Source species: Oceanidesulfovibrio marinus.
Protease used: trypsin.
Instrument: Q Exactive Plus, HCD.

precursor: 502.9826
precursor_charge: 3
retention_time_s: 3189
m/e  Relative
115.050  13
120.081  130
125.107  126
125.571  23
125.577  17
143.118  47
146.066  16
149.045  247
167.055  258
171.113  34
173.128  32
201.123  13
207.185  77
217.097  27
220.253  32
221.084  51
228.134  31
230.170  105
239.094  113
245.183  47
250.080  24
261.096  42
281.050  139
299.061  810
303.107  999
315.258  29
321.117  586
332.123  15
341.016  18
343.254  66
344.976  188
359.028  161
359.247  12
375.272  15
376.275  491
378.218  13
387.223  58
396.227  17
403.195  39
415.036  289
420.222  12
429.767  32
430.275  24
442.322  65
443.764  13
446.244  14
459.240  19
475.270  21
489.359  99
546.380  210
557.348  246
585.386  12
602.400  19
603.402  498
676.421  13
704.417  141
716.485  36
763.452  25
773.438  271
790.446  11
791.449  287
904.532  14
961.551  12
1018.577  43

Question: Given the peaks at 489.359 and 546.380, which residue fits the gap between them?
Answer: Measured gap 57.021 versus residue mass 57.021: a match to glycine (G).

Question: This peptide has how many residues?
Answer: 10 residues in total.

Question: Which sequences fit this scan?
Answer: (tmt)-IVDFSLGGLK(tmt) 99%

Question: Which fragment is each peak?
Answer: [(376.275, "y1"), (489.359, "y2"), (245.183, "y2 2+"), (546.380, "y3"), (603.402, "y4"), (716.485, "y5"), (343.254, "b1"), (442.322, "b2"), (557.348, "b3"), (704.417, "b4"), (791.449, "b5"), (904.532, "b6"), (961.551, "b7"), (1018.577, "b8"), (359.247, "y1-NH3"), (773.438, "b5-H2O"), (315.258, "a1"), (676.421, "a4"), (763.452, "a5"), (228.134, "internal LGG"), (120.081, "imm. F"), (230.170, "tag ion")]

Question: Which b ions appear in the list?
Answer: b1, b2, b3, b4, b5, b6, b7 and b8.

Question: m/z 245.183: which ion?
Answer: That peak, m/z 245.183, is y2 2+: the last 2 residues (LK), charge 2+.

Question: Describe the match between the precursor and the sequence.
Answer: Referenced to the computed m/z of 502.9814, the error is +2.4 ppm.